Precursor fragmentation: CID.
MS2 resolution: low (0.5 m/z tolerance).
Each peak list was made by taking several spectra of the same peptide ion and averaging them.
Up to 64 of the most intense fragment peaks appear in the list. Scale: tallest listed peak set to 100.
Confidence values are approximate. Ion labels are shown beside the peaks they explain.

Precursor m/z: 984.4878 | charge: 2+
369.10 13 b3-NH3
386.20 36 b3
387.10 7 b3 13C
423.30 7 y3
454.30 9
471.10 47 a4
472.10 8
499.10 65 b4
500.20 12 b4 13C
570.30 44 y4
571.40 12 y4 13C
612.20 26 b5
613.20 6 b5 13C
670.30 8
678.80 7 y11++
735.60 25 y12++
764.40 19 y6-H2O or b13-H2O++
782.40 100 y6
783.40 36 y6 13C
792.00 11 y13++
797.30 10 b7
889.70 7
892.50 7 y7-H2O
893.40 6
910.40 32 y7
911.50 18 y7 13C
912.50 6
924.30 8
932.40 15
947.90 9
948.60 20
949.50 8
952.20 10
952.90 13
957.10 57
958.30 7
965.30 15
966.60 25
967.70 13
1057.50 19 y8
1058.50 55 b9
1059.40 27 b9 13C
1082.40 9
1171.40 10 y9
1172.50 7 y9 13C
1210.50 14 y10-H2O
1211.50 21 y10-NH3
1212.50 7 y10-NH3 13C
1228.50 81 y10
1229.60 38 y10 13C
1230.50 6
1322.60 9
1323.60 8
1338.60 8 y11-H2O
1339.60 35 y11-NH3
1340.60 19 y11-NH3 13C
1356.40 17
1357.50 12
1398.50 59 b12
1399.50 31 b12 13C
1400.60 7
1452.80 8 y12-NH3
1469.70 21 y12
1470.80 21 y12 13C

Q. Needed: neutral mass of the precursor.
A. Applying (m/z − 1.00728) × 2 yields 1966.961 Da.

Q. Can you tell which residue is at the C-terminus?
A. The residue is lysine (K).

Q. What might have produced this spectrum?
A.
* C[Pyro-carbamidomethyl]QNILQGNFKPDFYLK	0.99

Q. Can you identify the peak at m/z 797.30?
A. For m/z 797.30, the assignment is b7: the first 7 residues (CQNILQG), charge 1+.